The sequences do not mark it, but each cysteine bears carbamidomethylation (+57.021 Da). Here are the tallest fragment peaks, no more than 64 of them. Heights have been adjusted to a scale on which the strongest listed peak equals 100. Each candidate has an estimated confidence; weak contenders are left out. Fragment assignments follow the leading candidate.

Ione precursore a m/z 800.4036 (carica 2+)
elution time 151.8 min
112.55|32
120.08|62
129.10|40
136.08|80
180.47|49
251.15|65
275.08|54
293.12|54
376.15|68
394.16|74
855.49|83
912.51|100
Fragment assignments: 855.49 -> y(9); 912.51 -> y(10) +G; 293.12 -> b(2) +YE; 394.16 -> b(3) +T; 129.10 -> y(1)-18; 376.15 -> b(3)-18; 120.08 -> imm F; 136.08 -> imm Y
Putative peptide: YETFFGPGVGAEVVK (0.90)
Modifications: none | Chemical formula: C76H110N16O22 | Calculated mass: 1598.7981 Da | Error: -3.4 ppm | Share of listed intensity explained: 74% | Bonds covered: 4 of 14 | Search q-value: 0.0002

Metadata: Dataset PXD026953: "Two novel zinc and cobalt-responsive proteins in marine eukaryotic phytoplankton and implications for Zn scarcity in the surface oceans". The sample: organism: Thalassiosira pseudonana; strain: CCMP1335; material: whole cells; treatment: zinc added (no cobalt); time: log phase; medium: EDTA-buffered trace metal seawater medium. Digestion: trypsin. Spectra were acquired on Q Exactive.